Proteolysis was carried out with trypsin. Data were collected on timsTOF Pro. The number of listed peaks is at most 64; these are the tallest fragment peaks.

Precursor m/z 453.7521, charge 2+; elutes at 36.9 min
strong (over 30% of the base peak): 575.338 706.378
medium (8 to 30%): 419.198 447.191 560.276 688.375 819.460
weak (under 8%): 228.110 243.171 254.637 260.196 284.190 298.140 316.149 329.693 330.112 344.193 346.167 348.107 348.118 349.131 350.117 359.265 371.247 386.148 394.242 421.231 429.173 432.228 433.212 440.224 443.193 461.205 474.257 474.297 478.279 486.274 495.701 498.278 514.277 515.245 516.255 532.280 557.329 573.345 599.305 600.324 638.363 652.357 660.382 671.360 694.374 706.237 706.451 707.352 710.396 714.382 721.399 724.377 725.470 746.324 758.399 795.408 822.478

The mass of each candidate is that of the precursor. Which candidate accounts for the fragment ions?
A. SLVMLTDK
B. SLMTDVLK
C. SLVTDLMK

SLMTDVLK, labeled B. For the b and y ions, the match counts are 2 for A, 7 for B and 2 for C.

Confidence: 99%
Labelled peaks: 260.196 (y2) | 359.265 (y3) | 474.297 (y4) | 575.338 (y5) | 706.378 (y6) | 819.460 (y7) | 433.212 (b4) | 243.171 (y2-NH3) | 557.329 (y5-H2O) | 688.375 (y6-H2O) | 298.140 (int TDV-H2O) | 316.149 (int TDV) | 447.191 (int MTDV) | 461.205 (int LMTD)